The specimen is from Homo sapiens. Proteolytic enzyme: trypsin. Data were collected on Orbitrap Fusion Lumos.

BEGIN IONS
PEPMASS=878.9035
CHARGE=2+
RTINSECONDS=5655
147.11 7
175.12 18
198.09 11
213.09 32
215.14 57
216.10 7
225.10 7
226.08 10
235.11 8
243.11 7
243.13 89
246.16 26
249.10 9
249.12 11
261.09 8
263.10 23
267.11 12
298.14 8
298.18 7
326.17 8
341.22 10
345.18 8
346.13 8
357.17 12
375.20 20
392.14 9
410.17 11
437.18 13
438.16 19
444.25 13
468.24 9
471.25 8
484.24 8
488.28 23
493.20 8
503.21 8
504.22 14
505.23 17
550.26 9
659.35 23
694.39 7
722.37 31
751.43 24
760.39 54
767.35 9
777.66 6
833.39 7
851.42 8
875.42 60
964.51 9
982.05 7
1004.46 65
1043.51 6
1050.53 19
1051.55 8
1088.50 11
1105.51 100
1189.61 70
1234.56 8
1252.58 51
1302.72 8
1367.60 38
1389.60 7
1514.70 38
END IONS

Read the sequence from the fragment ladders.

Precursor m/z 878.9035, charge 2+, neutral mass 1755.792 Da.

y series, read from the C-terminus, starting from water plus a proton (19.018):
y1 175.12: +156.10 = R
y2 246.16: +71.04 = A
y3 375.20: +129.04 = E
y4 488.28: +113.08 = L/I
y6 659.35: +171.07 = possibly G + N (order not shown)
y7 760.39: +101.04 = T
y8 875.42: +115.03 = D
y9 1004.46: +129.04 = E
y10 1105.51: +101.05 = T
y11 1252.58: +147.07 = F
y12 1367.60: +115.02 = D
Intact peptide (MH+) less the final y ion: 389.20 = a gap (residues unknown)

Here is the b series, read from the N-terminus and starting from a proton (1.007):
b2 243.13: +242.12 = possibly E + L/I, or K + N (order not shown)
b4 505.23: +262.10 = possibly D + F, or M + M (order not shown)

The complement of y 1367.60 lies 147.08 from b 243.13: F

Putting the steps together: {242.12}FDFTEDT{171.07}LEAR. This is not a full sequence. Each L may be isoleucine.

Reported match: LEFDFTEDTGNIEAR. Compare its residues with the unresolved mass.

The gap of 242.12 is LE, calculated 242.127.
The gap of 171.07 is GN, calculated 171.064.
Peptide mass: 1755.795 Da (calculated).

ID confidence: almost certain, 99%
Peak labels: y1 = 175.12; a2 = 215.14; internal-FD-CO = 235.11; b2 = 243.13; y2 = 246.16; internal-FT = 249.12; internal-FD = 263.10; y3 = 375.20; internal-FDF = 410.17; y4-NH3 = 471.25; y4 = 488.28; b4 = 505.23; y6 = 659.35; y7 = 760.39; y8 = 875.42; y9 = 1004.46; y10-NH3 = 1088.50; y10 = 1105.51; y11-H2O = 1234.56; y11 = 1252.58; y12 = 1367.60